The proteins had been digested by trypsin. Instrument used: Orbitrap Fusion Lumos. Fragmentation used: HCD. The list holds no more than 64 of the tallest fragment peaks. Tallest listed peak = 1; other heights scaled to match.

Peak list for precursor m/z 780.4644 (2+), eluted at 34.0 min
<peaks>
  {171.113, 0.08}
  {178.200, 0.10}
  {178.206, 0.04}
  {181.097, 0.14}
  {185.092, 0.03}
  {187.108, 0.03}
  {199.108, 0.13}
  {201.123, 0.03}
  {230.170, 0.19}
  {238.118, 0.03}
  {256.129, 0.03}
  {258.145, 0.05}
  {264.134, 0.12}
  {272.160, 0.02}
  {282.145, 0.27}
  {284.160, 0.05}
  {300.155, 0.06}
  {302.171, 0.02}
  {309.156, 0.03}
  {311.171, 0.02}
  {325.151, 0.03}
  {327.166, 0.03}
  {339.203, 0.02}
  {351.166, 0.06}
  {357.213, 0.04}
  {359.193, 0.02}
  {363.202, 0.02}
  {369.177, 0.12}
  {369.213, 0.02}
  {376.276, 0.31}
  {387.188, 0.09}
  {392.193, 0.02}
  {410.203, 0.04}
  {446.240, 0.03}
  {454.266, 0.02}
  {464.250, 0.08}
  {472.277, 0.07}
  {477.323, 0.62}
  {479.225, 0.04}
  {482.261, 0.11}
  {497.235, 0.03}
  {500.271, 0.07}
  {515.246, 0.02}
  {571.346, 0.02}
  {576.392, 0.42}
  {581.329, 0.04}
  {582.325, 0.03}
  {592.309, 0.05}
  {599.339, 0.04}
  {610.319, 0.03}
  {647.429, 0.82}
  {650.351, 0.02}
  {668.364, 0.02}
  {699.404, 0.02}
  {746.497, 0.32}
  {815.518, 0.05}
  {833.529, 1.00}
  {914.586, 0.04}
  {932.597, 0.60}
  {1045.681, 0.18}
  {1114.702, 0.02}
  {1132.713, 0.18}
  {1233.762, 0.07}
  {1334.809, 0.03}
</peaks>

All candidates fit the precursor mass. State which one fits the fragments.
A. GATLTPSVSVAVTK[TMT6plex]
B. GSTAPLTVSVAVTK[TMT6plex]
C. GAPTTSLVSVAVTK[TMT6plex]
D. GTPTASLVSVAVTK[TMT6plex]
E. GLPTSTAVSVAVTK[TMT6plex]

Candidate C, GAPTTSLVSVAVTK[TMT6plex]. Ion matches (b and y): 7 for A, 7 for B, 13 for C, 11 for D and 9 for E.

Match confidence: 99%
Fragment annotation:
mz,ion
171.113,VA internal
181.097,PT-H2O internal
187.108,VS internal
199.108,PT internal
201.123,SL internal
230.170,tag ion
258.145,SVA internal
272.160,AVT internal
282.145,PTT-H2O internal
284.160,TSL-H2O internal
300.155,PTT internal
302.171,TSL internal
309.156,b4-H2O
327.166,b4
357.213,VSVA internal
376.276,y1
387.188,PTTS internal
410.203,b5-H2O
477.323,y2
497.235,b6-H2O
500.271,PTTSL internal
515.246,b6
576.392,y3
599.339,PTTSLV internal
610.319,b7-H2O
647.429,y4
746.497,y5
815.518,y6-H2O
833.529,y6
914.586,y7-H2O
932.597,y7
1045.681,y8
1114.702,y9-H2O
1132.713,y9
1233.762,y10
1334.809,y11